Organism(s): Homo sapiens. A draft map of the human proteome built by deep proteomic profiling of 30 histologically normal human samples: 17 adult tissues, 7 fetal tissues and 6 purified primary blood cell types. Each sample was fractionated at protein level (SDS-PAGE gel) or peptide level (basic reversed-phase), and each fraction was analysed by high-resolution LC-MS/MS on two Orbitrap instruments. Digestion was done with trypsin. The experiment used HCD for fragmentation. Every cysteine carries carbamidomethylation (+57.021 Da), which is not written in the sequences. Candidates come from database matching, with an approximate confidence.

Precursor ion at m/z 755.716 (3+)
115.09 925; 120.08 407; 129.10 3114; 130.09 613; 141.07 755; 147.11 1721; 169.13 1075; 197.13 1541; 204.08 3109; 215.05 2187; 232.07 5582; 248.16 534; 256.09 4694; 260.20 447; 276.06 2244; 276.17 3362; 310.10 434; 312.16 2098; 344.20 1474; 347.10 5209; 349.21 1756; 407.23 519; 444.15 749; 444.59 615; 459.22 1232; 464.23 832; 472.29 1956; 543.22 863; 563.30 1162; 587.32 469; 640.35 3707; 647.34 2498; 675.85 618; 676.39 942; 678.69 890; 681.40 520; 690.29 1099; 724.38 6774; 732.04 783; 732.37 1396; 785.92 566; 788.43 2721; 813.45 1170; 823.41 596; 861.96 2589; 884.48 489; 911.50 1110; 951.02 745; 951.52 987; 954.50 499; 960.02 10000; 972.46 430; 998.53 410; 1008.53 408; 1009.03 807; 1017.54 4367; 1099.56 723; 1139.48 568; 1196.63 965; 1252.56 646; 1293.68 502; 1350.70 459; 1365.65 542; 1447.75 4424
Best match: ACDPVFKPGPPTNAHIVDTTK, probability 99%
PTMs: only the fixed ones | Chemical formula: C100H157N27O31S | Bond coverage: 19 of 20 | Source protein: Titin (TTN, Q8WZ42) | Organism: Homo sapiens | Measured neutral mass: 2264.126 Da
Annotated peaks: 147.11 = y1 | 248.16 = y2 | 349.21 = y3 | 464.23 = y4 | 563.30 = y5 | 676.39 = y6 | 813.45 = y7 | 407.23 = y7++ | 884.48 = y8 | 998.53 = y9 | 1196.63 = y11 | 1293.68 = y12 | 647.34 = y12++ | 1350.70 = y13 | 675.85 = y13++ | 1447.75 = y14 | 724.38 = y14++ | 788.43 = y15++ | 861.96 = y16++ | 911.50 = y17++ | 960.02 = y18++ | 640.35 = y18+++ | 1017.54 = y19++ | 678.69 = y19+++ | 732.04 = y20+++ | 232.07 = b2 | 347.10 = b3 | 444.15 = b4 | 543.22 = b5 | 690.29 = b6 | 972.46 = b9 | 129.10 = y1-H2O | 130.09 = y1-NH3 | 951.02 = y18-H2O++ | 951.52 = y18-NH3++ | 1008.53 = y19-H2O++ | 1009.03 = y19-NH3++ | 204.08 = a2 | 169.13 = int(PV-CO) | 197.13 = int(PV) | 276.06 = int(CD) | 276.17 = int(FK) | 312.16 = int(DPV) | 344.20 = int(PVF) | 459.22 = int(DPVF) | 472.29 = int(PVFK) | 120.08 = Imm-F | 732.37 = y20+++ isotope